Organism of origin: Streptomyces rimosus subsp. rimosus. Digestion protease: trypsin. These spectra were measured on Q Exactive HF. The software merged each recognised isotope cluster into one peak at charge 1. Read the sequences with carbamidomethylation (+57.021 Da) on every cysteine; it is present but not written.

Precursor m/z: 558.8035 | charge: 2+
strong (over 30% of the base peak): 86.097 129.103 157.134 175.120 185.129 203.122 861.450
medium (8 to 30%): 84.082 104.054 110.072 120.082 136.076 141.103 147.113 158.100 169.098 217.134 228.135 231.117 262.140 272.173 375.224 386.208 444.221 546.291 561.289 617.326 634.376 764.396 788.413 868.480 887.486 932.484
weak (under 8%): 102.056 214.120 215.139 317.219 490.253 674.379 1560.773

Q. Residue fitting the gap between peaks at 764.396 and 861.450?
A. They sit 97.054 apart, and that matches proline (P) (residue mass 97.053).

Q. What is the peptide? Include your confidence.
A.
1. AIAPFAELER	almost certain

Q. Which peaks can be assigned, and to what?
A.
imm L/I 86.097
imm E 102.056
imm F 120.082
AP-CO internal 141.103
a2 157.134
AP internal 169.098
y1 175.120
b2 185.129
y4 546.291
y5 617.326
y6 764.396
y7 861.450
y8 932.484